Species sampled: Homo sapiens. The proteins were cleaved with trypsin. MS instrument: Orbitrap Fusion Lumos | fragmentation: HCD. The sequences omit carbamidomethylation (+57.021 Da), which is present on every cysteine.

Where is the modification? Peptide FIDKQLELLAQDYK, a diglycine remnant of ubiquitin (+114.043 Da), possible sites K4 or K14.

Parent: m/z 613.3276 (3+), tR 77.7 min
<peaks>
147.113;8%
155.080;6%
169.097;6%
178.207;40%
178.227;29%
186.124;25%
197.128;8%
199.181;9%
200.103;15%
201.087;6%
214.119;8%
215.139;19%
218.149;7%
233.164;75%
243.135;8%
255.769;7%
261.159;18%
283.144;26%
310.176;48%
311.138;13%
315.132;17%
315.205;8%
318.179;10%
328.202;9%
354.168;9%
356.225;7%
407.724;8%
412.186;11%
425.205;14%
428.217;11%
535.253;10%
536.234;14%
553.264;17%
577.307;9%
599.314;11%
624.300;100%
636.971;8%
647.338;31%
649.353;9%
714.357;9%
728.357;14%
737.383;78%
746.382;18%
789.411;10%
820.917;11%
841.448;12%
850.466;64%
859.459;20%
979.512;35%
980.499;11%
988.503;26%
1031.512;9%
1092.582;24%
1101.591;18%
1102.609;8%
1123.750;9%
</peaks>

site: K4 | peptide: FIDK[GG]QLELLAQDYK. y5 at 624.300, y6 at 737.383 and y7 at 850.466 can be matched with the modification on K4, but not with it on K14.

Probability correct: 0.99
Assignments: {"y1": 147.113, "y2": 310.176, "y3": 425.205, "y4": 553.264, "y5": 624.300, "y6": 737.383, "y7": 850.466, "y8": 979.512, "y9": 1092.582, "y12(2+)": 789.411, "b2": 261.159, "b5": 746.382, "b6": 859.459, "b7": 988.503, "b8": 1101.591, "y4-18": 535.253, "y4-17": 536.234, "b6-18": 841.448, "a2": 233.164, "AQ internal": 200.103, "LE-28 internal": 215.139, "LE internal": 243.135, "LAQD internal": 428.217, "IDK[GG]Q internal": 599.314}